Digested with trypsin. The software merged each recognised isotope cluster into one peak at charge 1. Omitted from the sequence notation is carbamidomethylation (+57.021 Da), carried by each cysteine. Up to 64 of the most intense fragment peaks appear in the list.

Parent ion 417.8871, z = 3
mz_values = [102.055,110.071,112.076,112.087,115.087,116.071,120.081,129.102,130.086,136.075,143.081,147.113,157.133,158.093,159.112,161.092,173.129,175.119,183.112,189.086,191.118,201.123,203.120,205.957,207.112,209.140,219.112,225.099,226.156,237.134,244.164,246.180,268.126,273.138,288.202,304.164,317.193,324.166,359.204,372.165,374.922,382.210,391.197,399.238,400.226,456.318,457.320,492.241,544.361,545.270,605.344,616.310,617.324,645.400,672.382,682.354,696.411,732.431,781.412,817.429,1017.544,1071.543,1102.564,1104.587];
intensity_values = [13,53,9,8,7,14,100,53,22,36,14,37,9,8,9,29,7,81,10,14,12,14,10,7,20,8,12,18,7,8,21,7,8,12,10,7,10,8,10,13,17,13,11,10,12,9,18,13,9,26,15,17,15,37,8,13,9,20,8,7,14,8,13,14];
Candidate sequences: {"FSHVVAEHTPK": 0.99}
Modifications: none | Chemical formula: C57H86N16O16 | Error: -1.0 ppm | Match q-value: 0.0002 | Measured neutral mass: 1250.639 Da
Peak annotations: {"imm. F": 120.081, "y1-18": 129.102, "imm. H": 110.071, "y1": 147.113, "y1-17": 130.086, "y2": 244.164, "a2": 207.112, "y9": 1017.544, "y10": 1104.587, "y7-18^2": 382.210, "imm. E": 102.055, "b3": 372.165, "y6": 682.354, "internal SHV": 324.166, "y7": 781.412, "y2-18": 226.156}